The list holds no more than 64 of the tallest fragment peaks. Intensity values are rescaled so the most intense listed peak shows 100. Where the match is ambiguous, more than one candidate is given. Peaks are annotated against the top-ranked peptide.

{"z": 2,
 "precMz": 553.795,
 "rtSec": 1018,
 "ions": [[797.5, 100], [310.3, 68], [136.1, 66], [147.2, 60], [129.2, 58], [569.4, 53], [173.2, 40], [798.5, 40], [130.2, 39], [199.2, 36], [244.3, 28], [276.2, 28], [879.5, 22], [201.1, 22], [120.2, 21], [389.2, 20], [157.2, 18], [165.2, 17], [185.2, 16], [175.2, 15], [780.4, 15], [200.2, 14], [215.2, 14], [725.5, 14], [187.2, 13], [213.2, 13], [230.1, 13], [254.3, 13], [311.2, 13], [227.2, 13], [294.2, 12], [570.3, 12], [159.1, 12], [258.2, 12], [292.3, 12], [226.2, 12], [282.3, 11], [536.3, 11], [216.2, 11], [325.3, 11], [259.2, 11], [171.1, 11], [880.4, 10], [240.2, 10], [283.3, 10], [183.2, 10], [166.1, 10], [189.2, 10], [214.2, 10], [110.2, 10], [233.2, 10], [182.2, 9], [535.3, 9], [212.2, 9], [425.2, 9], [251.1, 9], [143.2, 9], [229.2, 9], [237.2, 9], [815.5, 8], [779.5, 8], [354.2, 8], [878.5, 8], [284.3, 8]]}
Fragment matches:
y1 +K: 147.2
y2 +Y: 310.3
y3 +D: 425.2
b2 +RP: 254.3
b5 +SLD: 569.4
b7 +ID: 797.5
y2-H2O: 292.3
b2-NH3: 237.2
b7-H2O: 779.5
b7-NH3: 780.4
a1: 129.2
a2: 226.2
imm Y: 136.1
b5 isotope: 570.3
b7 isotope: 798.5
Rank 1: RPSLDIDYK - 0.99
Calculated mass: 1105.5768 Da
Explained intensity: 43%
Bond coverage: 5 of 8
Residues whose order the peaks leave open: R1-P2, S3-D5

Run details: Taxonomy: Apis mellifera. Sample details: material: hemocytes; extract: cell-surface tryptic shaving peptides. Proteins were cut into peptides with trypsin. Instrument and fragmentation method: Orbitrap Exploris 240, HCD. Expect fragment mass errors of up to 0.5 m/z.